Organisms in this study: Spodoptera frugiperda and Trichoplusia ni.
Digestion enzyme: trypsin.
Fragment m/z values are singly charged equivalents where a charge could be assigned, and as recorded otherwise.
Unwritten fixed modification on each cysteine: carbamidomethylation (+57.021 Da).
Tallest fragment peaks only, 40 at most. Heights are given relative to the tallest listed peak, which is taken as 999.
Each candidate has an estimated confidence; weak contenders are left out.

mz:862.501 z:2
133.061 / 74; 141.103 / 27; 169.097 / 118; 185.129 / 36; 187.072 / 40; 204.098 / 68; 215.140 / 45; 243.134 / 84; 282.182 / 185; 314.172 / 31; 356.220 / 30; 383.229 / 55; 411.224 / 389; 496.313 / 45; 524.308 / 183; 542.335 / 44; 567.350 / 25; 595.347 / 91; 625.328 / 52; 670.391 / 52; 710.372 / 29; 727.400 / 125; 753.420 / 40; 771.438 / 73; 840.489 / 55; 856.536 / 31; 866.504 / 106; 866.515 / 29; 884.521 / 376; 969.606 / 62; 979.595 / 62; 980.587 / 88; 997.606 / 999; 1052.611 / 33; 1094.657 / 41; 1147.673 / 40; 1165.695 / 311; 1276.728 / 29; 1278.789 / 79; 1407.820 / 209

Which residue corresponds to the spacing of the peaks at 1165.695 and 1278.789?
Taking the difference yields 113.094, in agreement with leucine or isoleucine (L/I), residue mass 113.084.

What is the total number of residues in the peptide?
16 amino acid residues.

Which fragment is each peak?
133.061 -> y1, 141.103 -> PA-CO internal, 169.097 -> PA internal, 185.129 -> AL internal, 187.072 -> y2-NH3, 204.098 -> y2, 215.140 -> TI internal, 243.134 -> LE internal, 282.182 -> IPA internal, 314.172 -> ALE internal, 356.220 -> LEL internal, 411.224 -> PALE internal, 524.308 -> PALEL internal, 542.335 -> b5, 595.347 -> PALELA internal, 670.391 -> b6, 710.372 -> y7-NH3, 727.400 -> y7, 753.420 -> b7-H2O, 771.438 -> b7, 840.489 -> y8, 866.515 -> b8-H2O, 884.521 -> b8, 969.606 -> a9, 979.595 -> b9-H2O, 980.587 -> b9-NH3, 997.606 -> b9, 1094.657 -> b10, 1165.695 -> b11, 1278.789 -> b12, 1407.820 -> b13

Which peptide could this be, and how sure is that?
KISNVQTIIPALELAN
Estimated confidence: firm, 99%

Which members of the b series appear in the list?
b5, b6, b7, b8, b9, b10, b11, b12 and b13.

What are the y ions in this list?
y1, y2, y7 and y8.